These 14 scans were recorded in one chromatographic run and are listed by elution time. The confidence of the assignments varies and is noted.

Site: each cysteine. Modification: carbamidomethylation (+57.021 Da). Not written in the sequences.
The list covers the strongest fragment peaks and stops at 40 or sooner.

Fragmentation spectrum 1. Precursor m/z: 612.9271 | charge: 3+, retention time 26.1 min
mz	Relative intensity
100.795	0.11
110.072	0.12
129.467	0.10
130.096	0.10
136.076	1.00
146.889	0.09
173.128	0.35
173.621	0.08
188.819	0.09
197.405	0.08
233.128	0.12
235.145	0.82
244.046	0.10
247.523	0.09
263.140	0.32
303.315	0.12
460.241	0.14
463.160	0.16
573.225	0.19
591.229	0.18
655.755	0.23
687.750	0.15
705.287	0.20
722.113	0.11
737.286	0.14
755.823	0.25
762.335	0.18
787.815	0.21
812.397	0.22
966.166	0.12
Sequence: VYTVDNSQDHSHCM(ox)K
Confidence: 90%
Theoretical neutral mass: 1835.7567 Da; Explained intensity: 61%
Fragment matches: imm H = 110.07, imm Y = 136.08, a2 = 235.15, b2 = 263.14, y9(2+) = 573.23, y4 = 591.23, y11-CH4SO(2+) = 655.76, y11(2+) = 687.75, y12-CH4SO(2+) = 705.29, y12(2+) = 737.29, b7-NH3 = 762.34, y13(2+) = 787.82

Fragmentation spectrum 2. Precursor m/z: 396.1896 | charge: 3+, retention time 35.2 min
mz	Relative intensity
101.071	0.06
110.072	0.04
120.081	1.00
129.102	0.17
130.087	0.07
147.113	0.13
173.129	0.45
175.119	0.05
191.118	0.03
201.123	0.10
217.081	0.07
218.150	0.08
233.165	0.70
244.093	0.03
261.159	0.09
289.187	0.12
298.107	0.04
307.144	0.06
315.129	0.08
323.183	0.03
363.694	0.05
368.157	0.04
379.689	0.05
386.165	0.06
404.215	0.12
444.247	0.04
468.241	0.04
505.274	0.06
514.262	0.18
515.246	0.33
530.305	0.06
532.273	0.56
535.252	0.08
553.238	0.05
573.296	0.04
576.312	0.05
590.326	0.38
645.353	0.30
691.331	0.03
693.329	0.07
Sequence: GHTEAGVDLCK
Confidence: 90%
Theoretical neutral mass: 1185.5448 Da; Explained intensity: 11%
Fragment matches: imm H = 110.07, y1-H2O = 129.10, y1-NH3 = 130.09, y1 = 147.11, y2 = 307.14, y4 = 535.25, b6 = 553.24, y6 = 691.33

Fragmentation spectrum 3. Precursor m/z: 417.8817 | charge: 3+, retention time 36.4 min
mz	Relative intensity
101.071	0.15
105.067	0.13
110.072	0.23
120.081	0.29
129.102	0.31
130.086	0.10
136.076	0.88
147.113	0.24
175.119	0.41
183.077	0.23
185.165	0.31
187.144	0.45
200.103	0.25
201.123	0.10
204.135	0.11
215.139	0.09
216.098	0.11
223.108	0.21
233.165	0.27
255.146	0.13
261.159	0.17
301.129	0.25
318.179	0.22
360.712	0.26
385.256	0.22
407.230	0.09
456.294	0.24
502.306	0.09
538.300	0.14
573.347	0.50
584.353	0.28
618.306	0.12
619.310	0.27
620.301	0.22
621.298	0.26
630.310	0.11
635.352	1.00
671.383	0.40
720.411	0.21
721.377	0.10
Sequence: SQGVIHPVDDGK
Confidence: 90%
Theoretical neutral mass: 1250.6255 Da; Explained intensity: 13%
Fragment matches: imm Q = 101.07, imm H = 110.07, y1-H2O = 129.10, y1-NH3 = 130.09, y1 = 147.11, y2 = 204.14, b2 = 216.10, y6 = 630.31

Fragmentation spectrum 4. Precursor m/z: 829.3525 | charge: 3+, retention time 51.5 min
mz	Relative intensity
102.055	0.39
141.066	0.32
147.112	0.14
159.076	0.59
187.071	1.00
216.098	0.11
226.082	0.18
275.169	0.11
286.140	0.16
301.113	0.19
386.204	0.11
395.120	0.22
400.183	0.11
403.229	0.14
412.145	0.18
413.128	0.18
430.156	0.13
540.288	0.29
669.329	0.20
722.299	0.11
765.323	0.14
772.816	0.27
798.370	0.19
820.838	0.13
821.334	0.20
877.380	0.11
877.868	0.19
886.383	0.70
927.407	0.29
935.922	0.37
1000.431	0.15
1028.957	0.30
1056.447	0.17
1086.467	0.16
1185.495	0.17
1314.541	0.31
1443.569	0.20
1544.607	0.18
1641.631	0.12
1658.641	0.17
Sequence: GEENGEVINTEEEEEEEHQQK
Confidence: 98%
Theoretical neutral mass: 2485.0365 Da; Explained intensity: 87%
Fragment matches: imm E = 102.06, y1 = 147.11, a2 = 159.08, b2 = 187.07, NT internal = 216.10, y2 = 275.17, GEV internal = 286.14, ENG internal = 301.11, y3-NH3 = 386.20, NGEV internal = 400.18, y3 = 403.23, b4-H2O = 412.15, b4-NH3 = 413.13, b4 = 430.16, y4 = 540.29, y5 = 669.33, y11(2+) = 722.30, y12(2+) = 772.82, y6 = 798.37, y13-H2O(2+) = 820.84, y13-NH3(2+) = 821.33, y14-H2O(2+) = 877.38, y14-NH3(2+) = 877.87, y14(2+) = 886.38, y7 = 927.41, y15(2+) = 935.92, y16(2+) = 1000.43, y17(2+) = 1028.96, y8 = 1056.45, y9 = 1185.50, y10 = 1314.54, y11 = 1443.57, y12 = 1544.61, y13-NH3 = 1641.63

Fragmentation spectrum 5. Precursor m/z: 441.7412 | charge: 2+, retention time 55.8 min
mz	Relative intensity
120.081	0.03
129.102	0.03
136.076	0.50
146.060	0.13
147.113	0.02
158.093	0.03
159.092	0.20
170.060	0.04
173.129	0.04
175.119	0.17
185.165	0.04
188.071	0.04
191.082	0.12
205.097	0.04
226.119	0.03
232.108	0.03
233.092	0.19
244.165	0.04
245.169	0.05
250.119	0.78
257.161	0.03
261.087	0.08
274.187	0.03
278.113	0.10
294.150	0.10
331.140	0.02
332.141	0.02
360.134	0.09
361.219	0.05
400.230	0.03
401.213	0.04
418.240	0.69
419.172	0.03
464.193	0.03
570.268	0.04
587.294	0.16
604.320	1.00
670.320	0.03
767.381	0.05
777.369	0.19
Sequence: LVLYCSK
Confidence: 90%
Theoretical neutral mass: 881.4681 Da; Explained intensity: 12%
Fragment matches: y1-H2O = 129.10, imm Y = 136.08, y1 = 147.11, a2 = 185.17, y5 = 670.32

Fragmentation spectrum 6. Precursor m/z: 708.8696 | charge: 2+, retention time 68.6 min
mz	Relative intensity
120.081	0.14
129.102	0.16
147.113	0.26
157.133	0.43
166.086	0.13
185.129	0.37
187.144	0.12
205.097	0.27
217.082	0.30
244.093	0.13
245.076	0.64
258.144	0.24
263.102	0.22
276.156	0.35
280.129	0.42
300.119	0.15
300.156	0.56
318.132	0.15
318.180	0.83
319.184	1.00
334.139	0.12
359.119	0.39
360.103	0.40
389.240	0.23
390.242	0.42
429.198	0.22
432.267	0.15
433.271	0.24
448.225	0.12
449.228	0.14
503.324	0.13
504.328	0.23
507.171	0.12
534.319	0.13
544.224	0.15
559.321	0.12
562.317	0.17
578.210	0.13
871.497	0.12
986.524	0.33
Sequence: SETIDAQINQGLK
Confidence: 90%
Theoretical neutral mass: 1415.7256 Da; Explained intensity: 14%
Fragment matches: y1-H2O = 129.10, y1 = 147.11, b2 = 217.08, b3-H2O = 300.12, b3 = 318.13, y5 = 559.32, y8 = 871.50, y9 = 986.52

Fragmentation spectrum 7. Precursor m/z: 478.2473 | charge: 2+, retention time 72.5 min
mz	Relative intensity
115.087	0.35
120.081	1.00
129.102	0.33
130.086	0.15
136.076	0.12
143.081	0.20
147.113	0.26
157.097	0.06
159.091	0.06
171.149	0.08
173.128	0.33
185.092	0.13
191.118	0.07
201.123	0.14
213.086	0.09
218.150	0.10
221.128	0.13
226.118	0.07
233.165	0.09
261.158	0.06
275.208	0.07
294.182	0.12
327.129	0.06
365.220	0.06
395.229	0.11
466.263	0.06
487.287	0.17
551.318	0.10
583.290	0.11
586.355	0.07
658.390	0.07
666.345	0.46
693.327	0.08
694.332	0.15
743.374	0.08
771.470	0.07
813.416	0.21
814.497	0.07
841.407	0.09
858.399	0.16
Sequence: AAFDKEFK
Confidence: 98%
Theoretical neutral mass: 954.4811 Da; Explained intensity: 52%; Protein match: Reticulon-3 (RTN3, O95197)
Fragment matches: a2 = 115.09, imm F = 120.08, y1-H2O = 129.10, y1-NH3 = 130.09, b2 = 143.08, y1 = 147.11, y2 = 294.18, y4 = 551.32, y5 = 666.35, y6 = 813.42

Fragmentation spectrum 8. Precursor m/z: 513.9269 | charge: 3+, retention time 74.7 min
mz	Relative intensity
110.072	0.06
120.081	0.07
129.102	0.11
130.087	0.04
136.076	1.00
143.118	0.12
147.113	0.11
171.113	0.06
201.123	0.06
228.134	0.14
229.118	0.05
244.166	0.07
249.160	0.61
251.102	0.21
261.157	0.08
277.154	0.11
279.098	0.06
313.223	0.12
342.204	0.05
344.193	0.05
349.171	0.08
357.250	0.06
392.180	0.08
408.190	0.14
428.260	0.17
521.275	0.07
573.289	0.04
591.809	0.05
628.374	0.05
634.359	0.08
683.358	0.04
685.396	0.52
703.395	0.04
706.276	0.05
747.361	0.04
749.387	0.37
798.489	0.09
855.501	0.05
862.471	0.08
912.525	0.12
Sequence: EDLDNHLIQISDK
Confidence: 90%
Theoretical neutral mass: 1538.7577 Da; Explained intensity: 20%
Fragment matches: imm H = 110.07, y1-H2O = 129.10, y1-NH3 = 130.09, y1 = 147.11, y3 = 349.17, y5-NH3 = 573.29, y10(2+) = 591.81, y6-H2O = 685.40, y6 = 703.40, b6-H2O = 706.28

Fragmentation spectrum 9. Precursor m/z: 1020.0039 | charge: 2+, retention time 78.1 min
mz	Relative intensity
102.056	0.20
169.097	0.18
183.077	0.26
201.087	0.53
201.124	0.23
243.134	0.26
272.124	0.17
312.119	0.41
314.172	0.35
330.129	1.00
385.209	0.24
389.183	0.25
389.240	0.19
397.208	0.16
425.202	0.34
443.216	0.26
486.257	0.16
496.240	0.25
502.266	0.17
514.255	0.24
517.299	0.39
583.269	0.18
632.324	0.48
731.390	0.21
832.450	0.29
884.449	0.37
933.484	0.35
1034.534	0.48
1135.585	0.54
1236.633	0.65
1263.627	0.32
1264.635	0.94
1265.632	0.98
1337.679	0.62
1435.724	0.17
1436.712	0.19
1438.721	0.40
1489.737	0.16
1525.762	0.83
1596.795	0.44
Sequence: EAELASTTTTTTTVDQLEK
Confidence: 99%
Theoretical neutral mass: 2037.9954 Da; Explained intensity: 73%
Fragment matches: a1 = 102.06, b2-H2O = 183.08, b2 = 201.09, TV internal = 201.12, EL internal = 243.13, b3-H2O = 312.12, AEL internal = 314.17, b3 = 330.13, AELA internal = 385.21, y3 = 389.24, b4-H2O = 425.20, b4 = 443.22, a5 = 486.26, b5-H2O = 496.24, b5 = 514.26, y4 = 517.30, b6-H2O = 583.27, y5 = 632.32, y6 = 731.39, y7 = 832.45, y8 = 933.48, y9 = 1034.53, y10 = 1135.59, y11 = 1236.63, y12 = 1337.68, y13 = 1438.72, y14 = 1525.76, y15 = 1596.80

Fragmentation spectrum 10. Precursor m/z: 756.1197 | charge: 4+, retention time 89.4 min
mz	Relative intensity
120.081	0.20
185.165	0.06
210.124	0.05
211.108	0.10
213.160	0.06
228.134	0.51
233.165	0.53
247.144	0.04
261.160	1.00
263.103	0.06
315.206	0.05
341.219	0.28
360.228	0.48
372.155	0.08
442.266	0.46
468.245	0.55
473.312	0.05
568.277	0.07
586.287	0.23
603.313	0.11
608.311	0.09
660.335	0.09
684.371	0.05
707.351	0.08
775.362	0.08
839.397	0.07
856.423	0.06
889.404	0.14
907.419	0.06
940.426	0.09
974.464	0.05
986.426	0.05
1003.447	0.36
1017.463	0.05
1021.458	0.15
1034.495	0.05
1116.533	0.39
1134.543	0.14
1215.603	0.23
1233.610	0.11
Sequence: DNFGGHVNVPQAAPVAPSAAFSQNSTNAPR
Confidence: 60%
Fragment matches: imm F = 120.08, b9 = 940.43, y9 = 974.46

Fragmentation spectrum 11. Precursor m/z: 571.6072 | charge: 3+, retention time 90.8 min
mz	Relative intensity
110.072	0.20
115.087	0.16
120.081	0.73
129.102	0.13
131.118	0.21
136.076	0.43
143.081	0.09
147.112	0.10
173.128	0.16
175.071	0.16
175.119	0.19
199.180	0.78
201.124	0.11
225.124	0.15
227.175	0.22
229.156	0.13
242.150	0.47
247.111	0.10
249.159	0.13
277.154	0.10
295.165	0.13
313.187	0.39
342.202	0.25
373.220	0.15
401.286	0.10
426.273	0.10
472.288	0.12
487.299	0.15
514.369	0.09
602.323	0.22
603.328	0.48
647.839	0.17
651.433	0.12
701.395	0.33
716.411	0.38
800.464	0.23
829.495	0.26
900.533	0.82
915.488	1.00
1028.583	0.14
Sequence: DSSEGNDDELHILLR
Confidence: 90%
Theoretical neutral mass: 1711.8013 Da; Explained intensity: 10%
Fragment matches: imm H = 110.07, a2 = 175.07, y1 = 175.12, y3 = 401.29, y4 = 514.37, y11(2+) = 647.84, y5 = 651.43
Apparently also in the isolation window: IIDVVDQALR (2+), giving b2 = 227.18, b3 = 342.20, y4 = 487.30, y5 = 602.32, y6 = 701.40, y7 = 800.46, y8 = 915.49

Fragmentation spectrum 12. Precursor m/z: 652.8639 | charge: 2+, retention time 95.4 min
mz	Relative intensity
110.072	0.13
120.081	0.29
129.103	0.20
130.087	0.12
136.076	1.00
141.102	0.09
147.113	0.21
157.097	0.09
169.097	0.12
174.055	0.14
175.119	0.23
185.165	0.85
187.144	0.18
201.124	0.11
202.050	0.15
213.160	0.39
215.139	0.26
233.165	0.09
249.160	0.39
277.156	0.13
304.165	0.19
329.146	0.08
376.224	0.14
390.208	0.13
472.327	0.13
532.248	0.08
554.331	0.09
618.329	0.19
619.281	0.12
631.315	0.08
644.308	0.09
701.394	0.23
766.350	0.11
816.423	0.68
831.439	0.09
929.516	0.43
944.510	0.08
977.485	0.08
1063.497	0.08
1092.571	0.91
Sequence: VIYLDNDAILR
Confidence: 99%
Theoretical neutral mass: 1303.7136 Da; Explained intensity: 60%
Fragment matches: imm Y = 136.08, y1 = 175.12, a2 = 185.17, b2 = 213.16, IY-CO internal = 249.16, IY internal = 277.16, b3 = 376.22, y4 = 472.33, y6 = 701.39, y7 = 816.42, y8 = 929.52, y9 = 1092.57

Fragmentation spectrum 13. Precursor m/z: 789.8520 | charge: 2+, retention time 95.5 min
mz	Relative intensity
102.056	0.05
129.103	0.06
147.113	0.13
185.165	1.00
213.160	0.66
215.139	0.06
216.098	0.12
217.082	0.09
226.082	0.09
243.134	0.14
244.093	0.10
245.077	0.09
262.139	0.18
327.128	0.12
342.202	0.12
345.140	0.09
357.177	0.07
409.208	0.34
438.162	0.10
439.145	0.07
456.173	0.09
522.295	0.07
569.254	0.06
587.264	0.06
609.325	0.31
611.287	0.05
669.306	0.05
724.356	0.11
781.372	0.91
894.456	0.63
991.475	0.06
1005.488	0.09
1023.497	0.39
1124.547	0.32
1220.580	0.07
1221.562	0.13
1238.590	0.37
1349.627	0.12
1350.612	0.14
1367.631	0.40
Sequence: DEDDLDENELLMK
Confidence: 90%
Theoretical neutral mass: 1577.6767 Da; Explained intensity: 6%
Fragment matches: imm E = 102.06, y1-H2O = 129.10, y1 = 147.11, a2 = 217.08, b2 = 245.08, y8 = 991.48

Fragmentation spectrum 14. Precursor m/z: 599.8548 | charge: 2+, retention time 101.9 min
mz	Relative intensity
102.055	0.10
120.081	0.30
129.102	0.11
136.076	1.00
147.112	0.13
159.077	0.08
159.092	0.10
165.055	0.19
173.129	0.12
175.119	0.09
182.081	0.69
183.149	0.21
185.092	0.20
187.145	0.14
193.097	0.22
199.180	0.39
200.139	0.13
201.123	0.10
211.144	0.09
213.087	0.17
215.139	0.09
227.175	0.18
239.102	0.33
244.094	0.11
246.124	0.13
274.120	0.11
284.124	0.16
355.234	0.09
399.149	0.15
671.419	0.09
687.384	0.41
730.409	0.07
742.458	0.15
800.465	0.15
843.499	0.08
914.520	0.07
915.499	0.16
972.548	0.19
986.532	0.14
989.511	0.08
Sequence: LIEIDLNQLK
Confidence: 90%
Theoretical neutral mass: 1197.6969 Da; Explained intensity: 17%
Fragment matches: imm E = 102.06, y1-H2O = 129.10, y1 = 147.11, a2 = 199.18, b2 = 227.18, y6 = 730.41, y7 = 843.50, y8 = 972.55

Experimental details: Enzymatic digestion was performed using trypsin. The method of fragmentation was HCD.